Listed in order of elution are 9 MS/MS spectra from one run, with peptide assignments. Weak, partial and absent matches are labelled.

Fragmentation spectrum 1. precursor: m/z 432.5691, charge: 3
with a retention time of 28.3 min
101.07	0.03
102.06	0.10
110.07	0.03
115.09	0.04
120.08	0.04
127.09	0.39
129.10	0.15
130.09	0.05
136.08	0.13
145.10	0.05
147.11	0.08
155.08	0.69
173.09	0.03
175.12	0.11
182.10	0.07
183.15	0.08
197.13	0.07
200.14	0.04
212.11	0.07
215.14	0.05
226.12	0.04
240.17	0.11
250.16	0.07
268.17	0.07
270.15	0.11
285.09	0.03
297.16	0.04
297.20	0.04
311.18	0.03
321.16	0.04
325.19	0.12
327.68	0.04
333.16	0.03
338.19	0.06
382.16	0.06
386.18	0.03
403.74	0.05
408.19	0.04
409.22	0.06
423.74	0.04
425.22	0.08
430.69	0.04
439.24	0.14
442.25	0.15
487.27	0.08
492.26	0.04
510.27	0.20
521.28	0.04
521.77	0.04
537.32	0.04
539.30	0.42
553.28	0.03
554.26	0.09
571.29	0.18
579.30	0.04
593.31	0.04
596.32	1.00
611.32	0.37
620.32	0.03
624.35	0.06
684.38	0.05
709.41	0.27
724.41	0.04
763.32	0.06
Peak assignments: y1 = 175.12, y2 = 338.19, y3 = 439.24, y4 = 510.27, y5 = 611.32, y6 = 724.41, b2 = 200.14, b4 = 442.25, b5 = 571.29, b6 = 684.38, y2-NH3 = 321.16, y4-H2O = 492.26, y5-H2O = 593.31, b3-NH3 = 297.16, b4-NH3 = 425.22, b5-H2O = 553.28, b5-NH3 = 554.26, imm(Q) = 101.07, imm(E) = 102.06, imm(Y) = 136.08
Peptide: KANQEITATYR at M+1 [0.99]
Order not shown by the fragments: K1-A2, N3-Q4

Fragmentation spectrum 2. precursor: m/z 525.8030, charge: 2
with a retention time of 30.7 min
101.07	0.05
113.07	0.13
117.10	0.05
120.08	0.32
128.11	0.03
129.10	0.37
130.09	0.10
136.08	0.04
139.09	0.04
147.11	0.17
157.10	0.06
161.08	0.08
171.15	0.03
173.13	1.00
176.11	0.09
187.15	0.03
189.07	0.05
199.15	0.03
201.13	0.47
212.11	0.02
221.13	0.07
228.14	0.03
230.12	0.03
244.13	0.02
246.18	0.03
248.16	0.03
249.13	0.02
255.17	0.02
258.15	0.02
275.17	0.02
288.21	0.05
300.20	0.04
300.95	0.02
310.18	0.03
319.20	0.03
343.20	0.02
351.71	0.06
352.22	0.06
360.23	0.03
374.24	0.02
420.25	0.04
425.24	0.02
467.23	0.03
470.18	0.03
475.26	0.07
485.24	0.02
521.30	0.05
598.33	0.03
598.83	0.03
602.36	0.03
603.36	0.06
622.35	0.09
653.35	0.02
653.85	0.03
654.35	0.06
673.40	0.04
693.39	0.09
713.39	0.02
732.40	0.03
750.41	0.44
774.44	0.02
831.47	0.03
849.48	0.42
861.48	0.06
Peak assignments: y1 = 147.11, y2 = 248.16, y3 = 319.20, y4 = 420.25, y5 = 521.30, y6 = 622.35, y7 = 693.39, y8 = 750.41, y9 = 849.48, y9^2+ = 425.24, b2 = 201.13, b3 = 300.20, y1-H2O = 129.10, y1-NH3 = 130.09, y8-H2O = 732.40, y9-H2O = 831.47, b8-H2O = 713.39, a2 = 173.13, int. VG = 157.10, int. GAT-H2O = 212.11, int. VGA = 228.14, int. GAT = 230.12
Peptide: SIVGATTTATK at M+1 [0.99]
Source protein: Xaa-Pro dipeptidyl-peptidase (KII88_07125, A0AB35G0V8)
Taxon: Leuconostoc gelidum
Order not shown by the fragments: S1-I2

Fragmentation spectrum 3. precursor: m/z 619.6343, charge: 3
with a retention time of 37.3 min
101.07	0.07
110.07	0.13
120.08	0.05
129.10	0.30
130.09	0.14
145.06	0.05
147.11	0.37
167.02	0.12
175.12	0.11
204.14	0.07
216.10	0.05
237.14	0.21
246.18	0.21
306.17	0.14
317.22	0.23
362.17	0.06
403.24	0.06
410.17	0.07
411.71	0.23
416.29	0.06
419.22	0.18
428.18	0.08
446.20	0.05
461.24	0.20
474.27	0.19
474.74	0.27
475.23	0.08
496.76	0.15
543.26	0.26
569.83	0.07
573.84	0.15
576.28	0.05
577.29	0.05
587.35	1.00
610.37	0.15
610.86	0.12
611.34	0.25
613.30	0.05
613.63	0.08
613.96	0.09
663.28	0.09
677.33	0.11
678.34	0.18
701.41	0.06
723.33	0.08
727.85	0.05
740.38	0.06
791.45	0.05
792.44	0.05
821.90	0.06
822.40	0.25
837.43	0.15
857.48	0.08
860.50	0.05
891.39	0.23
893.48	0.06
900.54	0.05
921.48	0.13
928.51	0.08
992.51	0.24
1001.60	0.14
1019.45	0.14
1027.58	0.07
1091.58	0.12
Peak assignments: y1 = 175.12, y4 = 474.27, y5 = 611.34, y5^2+ = 306.17, y6 = 740.38, y7 = 837.43, y7^2+ = 419.22, y13^3+ = 543.26, b7 = 891.39, b7^2+ = 446.20, b8 = 1019.45, y8-NH3^2+ = 474.74, precursor-H2O^3+ = 613.30, precursor-NH3^3+ = 613.63, imm(Q) = 101.07, imm(H) = 110.07, imm(F) = 120.08, precursor-NH3^3+ iso1 = 613.96
Peptide: LDERDFDQPEHAVER at M+1 [0.90]
Order not shown by the fragments: L1-D2, E3-D7, A12-E14

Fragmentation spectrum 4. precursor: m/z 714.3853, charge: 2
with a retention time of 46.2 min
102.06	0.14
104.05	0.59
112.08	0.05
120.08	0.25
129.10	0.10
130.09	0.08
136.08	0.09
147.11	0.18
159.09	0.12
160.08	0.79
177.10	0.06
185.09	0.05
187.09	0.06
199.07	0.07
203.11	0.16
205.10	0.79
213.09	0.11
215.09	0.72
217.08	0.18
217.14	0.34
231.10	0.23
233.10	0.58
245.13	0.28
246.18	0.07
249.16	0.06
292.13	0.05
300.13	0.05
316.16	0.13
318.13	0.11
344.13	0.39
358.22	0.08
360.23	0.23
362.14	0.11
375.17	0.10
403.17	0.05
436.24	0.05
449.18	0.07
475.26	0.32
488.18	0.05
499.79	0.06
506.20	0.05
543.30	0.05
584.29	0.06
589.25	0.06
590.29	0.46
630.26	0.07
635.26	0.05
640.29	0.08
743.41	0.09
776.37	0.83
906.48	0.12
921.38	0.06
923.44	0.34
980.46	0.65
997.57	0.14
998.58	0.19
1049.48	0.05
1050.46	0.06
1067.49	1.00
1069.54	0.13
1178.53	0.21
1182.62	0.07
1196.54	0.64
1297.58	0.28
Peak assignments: y1 = 147.11, y5 = 543.30, y7 = 743.41, y8 = 906.48, y9 = 1069.54, y10 = 1182.62, b2 = 245.13, b3 = 358.22, y1-H2O = 129.10, y1-NH3 = 130.09, a2 = 217.14, imm(M) = 104.05, imm(Y) = 136.08
Peptide: MIIYYSLTGHTK at M+1 [0.90]
Order not shown by the fragments: M1-I2, S6-L7, T8-T11

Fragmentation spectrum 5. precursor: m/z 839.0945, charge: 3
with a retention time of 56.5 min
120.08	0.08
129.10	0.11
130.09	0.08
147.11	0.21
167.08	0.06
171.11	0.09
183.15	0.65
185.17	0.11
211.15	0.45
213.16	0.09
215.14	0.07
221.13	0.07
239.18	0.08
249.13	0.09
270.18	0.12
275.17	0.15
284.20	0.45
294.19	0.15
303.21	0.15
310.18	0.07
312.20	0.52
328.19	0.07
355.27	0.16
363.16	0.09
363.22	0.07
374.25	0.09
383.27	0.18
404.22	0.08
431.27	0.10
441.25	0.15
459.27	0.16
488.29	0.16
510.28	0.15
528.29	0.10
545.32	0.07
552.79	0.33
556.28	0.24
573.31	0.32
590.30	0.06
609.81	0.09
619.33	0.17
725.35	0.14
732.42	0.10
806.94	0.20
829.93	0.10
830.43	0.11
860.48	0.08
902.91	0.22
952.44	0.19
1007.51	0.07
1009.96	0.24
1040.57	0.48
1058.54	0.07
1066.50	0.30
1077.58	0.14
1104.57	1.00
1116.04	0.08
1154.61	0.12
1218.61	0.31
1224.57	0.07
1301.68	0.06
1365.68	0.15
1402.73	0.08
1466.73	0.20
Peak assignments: y1 = 147.11, y3 = 275.17, y4 = 404.22, y5 = 590.30, y11 = 1224.57, y17^2+ = 902.91, y18^2+ = 952.44, y19^2+ = 1009.96, y20^2+ = 1066.50, y21^2+ = 1116.04, b2 = 171.11, b3 = 284.20, b4 = 383.27, y1-H2O = 129.10, y1-NH3 = 130.09, a4 = 355.27, int. GLV = 270.18, int. VLD = 328.19, imm(F) = 120.08
Peptide: LGLVLDVGGVDDHSFNQSAWEGAK at M+1 [0.90]
Order not shown by the fragments: L1-G2, G8-H13, S14-A19, G22-A23

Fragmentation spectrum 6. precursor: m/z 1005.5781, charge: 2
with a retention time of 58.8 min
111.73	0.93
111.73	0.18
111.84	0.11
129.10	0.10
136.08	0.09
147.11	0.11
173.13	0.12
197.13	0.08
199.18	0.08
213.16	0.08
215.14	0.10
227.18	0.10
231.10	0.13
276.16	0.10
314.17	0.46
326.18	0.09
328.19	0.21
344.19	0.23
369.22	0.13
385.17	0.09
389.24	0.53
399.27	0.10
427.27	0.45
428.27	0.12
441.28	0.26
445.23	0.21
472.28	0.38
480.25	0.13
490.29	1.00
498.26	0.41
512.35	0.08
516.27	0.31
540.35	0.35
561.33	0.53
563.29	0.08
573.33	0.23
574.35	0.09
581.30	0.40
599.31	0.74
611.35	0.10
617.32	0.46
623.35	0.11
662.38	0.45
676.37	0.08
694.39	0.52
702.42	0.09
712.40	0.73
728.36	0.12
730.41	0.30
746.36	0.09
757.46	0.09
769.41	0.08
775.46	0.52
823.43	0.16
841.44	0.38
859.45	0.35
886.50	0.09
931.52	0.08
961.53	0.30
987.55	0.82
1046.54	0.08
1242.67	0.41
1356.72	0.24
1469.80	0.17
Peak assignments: y1 = 147.11, y4 = 472.28, y5 = 573.33, y7 = 757.46, y9 = 931.52, y10 = 1046.54, y12 = 1242.67, y13 = 1356.72, y14 = 1469.80, b3 = 314.17, b5 = 540.35, y1-H2O = 129.10, a5 = 512.35
Peptide: VDVLIINPVDSSAITPEVK at M+1 [0.99]
Order not shown by the fragments: V1-V3, P8-V9, A13-I14, P16-V18

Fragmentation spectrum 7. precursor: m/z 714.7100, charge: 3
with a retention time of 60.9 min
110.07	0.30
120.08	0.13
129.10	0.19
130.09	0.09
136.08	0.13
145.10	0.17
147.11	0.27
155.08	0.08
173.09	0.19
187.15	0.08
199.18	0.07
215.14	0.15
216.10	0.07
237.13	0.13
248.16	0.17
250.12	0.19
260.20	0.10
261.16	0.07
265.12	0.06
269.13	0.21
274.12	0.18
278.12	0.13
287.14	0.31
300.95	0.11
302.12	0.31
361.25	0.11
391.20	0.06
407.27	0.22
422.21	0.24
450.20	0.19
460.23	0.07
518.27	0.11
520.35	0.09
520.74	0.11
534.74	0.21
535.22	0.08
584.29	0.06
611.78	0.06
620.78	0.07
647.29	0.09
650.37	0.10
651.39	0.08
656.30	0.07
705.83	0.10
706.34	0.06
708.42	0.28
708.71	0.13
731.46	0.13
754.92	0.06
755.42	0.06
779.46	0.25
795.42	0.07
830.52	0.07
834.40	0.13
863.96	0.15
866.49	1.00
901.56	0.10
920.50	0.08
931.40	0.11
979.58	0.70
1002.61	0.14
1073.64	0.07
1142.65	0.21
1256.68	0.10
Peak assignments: y1 = 147.11, y2 = 248.16, y3 = 361.25, y6 = 731.46, y7 = 830.52, y8 = 901.56, y9 = 1002.61, y10 = 1073.64, y14^2+ = 795.42, y15^2+ = 863.96, y16^2+ = 920.50, b2 = 302.12, b7 = 931.40, b8^2+ = 534.74, b10^2+ = 620.78, b11^2+ = 656.30, b12^2+ = 705.83, b14^2+ = 834.40, y1-H2O = 129.10, y1-NH3 = 130.09, b10-H2O^2+ = 611.78, b11-H2O^2+ = 647.29, a2 = 274.12, precursor-NH3^3+ = 708.71, imm(H) = 110.07, imm(Y) = 136.08
Peptide: DWIHTYDHATAVWAILTK at M+1 [0.99]
Order not shown by the fragments: D1-W2, T5-D7, W13-A14

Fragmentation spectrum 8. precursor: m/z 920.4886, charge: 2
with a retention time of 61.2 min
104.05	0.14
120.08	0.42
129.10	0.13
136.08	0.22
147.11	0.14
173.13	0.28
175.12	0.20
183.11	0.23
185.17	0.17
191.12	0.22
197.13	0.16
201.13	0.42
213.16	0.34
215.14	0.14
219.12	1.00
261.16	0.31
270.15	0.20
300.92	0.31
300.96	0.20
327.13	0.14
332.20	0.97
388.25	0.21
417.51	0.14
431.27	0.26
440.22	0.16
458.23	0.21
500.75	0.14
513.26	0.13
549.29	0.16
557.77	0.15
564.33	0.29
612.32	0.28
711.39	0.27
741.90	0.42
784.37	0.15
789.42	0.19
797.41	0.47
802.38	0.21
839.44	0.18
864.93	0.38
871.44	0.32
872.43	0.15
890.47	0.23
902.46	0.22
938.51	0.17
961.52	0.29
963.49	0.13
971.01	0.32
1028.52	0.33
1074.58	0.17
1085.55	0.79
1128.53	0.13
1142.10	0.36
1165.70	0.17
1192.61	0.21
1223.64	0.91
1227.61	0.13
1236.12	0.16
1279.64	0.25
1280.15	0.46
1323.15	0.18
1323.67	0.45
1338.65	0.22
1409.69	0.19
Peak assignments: nothing assigned
Peptide: unassigned

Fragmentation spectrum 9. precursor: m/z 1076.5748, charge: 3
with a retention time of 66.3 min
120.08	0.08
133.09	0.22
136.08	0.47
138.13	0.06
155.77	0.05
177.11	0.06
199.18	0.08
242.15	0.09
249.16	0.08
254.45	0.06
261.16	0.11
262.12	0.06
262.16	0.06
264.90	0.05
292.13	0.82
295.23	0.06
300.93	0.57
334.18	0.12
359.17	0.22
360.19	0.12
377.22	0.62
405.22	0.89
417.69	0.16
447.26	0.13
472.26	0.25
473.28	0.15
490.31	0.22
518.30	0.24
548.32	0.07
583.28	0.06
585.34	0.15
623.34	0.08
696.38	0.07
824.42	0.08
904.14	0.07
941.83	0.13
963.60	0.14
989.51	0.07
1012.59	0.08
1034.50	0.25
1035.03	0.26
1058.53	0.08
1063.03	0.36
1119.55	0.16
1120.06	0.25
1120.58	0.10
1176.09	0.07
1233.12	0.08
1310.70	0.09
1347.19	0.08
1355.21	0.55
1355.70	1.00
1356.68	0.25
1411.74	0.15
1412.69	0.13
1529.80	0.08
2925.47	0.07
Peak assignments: y2 = 261.16, y7 = 824.42, y18^2+ = 1034.50, y19^2+ = 1063.03, y20^2+ = 1119.55, y21^2+ = 1176.09, y22^2+ = 1233.12, y25^2+ = 1411.74, b3 = 292.13, b4 = 405.22, b5 = 518.30, a5 = 490.31, int. GYI = 334.18, int. PFN = 359.17, int. GYIL = 447.26, int. LPFN = 472.26, int. PFNLI = 585.34, imm(F) = 120.08, imm(Y) = 136.08, y20^2+ iso1 = 1120.06
Peptide: AGYILPFNLIGPPISHSDFYTVEFSTVNK at M+1 [0.85]; else none of these [0.15]
Order not shown by the fragments: A1-Y3, P6-F7, P12-V22, E23-V27, N28-K29

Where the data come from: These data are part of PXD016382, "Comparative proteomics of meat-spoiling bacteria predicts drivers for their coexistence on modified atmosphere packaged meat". Experimental condition: material: bacterial cells; medium: meat simulation medium; time: exponential growth phase. Cleaved with trypsin. Spectra were recorded on Q Exactive HF-X using HCD fragmentation.